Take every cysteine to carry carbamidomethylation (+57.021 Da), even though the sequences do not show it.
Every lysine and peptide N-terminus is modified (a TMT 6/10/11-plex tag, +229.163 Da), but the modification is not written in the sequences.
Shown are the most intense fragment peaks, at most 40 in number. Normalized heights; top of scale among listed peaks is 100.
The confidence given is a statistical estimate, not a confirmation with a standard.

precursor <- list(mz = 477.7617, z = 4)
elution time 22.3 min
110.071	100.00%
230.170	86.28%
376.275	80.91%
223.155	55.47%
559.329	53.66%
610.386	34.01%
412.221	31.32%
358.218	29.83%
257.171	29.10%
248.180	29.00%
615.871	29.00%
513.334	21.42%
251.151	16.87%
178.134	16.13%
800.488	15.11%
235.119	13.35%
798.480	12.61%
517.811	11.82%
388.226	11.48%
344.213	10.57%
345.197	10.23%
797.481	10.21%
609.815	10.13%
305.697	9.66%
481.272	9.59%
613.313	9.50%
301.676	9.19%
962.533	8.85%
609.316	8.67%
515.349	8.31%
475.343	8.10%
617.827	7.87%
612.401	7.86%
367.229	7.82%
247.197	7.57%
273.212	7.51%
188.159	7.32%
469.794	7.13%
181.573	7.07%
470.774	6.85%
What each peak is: immonium H 110.07; whole tag 230.17; y1 376.28; y3 610.39; y2++ 257.17; y2 513.33; b2++ 251.15; b1 345.20; y3++ 305.70; b3-NH3 613.31
Likeliest peptide: DREIM[Oxidation]RHDPHK, near certain
Mods: oxidation on M5
Chemical formula: C75[13C]8H136N24[15N]2O23S
Precursor mass error: -1.3 ppm
Taxon: Mus musculus

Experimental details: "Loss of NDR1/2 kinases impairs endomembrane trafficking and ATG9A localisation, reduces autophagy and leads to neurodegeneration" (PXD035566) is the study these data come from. organism=Mus musculus. Proteolysis was carried out with trypsin. For these measurements the instrument was Orbitrap Eclipse and fragmentation was done by HCD.